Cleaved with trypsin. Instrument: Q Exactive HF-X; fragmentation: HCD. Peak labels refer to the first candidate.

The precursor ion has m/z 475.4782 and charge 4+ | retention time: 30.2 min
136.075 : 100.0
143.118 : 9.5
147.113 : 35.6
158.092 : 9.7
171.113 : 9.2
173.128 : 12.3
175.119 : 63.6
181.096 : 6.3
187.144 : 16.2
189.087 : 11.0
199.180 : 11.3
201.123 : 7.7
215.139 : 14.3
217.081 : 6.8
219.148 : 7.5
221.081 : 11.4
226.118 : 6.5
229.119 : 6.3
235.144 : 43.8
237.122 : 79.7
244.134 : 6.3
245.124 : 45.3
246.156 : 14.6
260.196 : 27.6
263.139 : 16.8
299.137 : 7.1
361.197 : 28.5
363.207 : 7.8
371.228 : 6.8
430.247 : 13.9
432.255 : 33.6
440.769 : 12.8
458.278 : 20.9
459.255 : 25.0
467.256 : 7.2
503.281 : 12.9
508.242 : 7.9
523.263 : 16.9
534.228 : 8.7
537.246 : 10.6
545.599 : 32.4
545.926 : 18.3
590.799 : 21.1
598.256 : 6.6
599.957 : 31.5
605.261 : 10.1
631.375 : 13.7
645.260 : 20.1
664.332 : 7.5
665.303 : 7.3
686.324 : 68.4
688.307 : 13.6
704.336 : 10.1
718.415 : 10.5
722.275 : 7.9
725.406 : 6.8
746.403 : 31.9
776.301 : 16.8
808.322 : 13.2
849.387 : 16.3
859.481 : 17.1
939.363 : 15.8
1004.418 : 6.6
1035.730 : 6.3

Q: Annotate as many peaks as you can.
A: y1 +K = 147.113; y2 +L = 260.196; y4 +NE = 503.281; y5 +K = 631.375; y6 +D = 746.403; y7 +I = 859.481; y7^2 = 430.247; y14^3 = 545.599; y15^3 +Y = 599.957; y3-H2O = 371.228; a2 = 237.122; immonium Y = 136.075

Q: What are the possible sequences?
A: TYDRDNSGMIDKNELK
Probability: 0.99
Next best: -

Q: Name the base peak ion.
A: That peak, m/z 136.075, is immonium Y: the immonium ion of tyrosine.